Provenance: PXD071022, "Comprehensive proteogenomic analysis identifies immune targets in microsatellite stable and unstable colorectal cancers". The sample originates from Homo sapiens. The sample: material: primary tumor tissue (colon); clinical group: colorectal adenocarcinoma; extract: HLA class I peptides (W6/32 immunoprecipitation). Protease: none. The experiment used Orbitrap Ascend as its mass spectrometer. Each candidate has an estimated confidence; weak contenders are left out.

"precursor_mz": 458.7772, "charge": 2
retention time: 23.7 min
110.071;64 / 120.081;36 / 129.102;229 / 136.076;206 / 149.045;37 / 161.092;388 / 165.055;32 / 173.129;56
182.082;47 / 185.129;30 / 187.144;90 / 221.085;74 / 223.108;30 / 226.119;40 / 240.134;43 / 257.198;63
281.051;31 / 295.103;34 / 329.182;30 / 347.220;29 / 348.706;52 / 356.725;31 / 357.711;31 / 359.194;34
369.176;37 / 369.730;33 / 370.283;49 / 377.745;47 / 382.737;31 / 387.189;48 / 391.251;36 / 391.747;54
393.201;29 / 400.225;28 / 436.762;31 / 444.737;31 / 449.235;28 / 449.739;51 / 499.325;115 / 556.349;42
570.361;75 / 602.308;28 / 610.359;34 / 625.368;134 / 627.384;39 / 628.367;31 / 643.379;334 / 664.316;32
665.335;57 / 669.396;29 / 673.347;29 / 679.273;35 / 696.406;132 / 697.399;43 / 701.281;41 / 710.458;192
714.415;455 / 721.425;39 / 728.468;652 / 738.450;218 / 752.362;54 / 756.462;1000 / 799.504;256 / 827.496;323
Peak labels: 161.092: y_2, 185.129: int IA, 257.198: b_2, 329.182: int GSIA, 369.730: b_7-18^2+, 370.283: b_3, 387.189: int LEGS, 499.325: b_4, 556.349: b_5, 625.368: b_6-18, 643.379: b_6, 728.468: a_7, 738.450: b_7-18, 756.462: b_7, 799.504: a_8, 827.496: b_8
Sequences that fit:
1. KKLEGSIAA	99%
Modified residues: none
Elemental formula: C40H73N11O13
Precursor mass error: +1.0 ppm
Explained intensity: 56%
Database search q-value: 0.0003
Protein: SAM and SH3 domain-containing protein 1 (SASH1, O94885)
Position in protein: 909-917
Precursor neutral mass: 915.540 Da
Order not shown by the fragments: none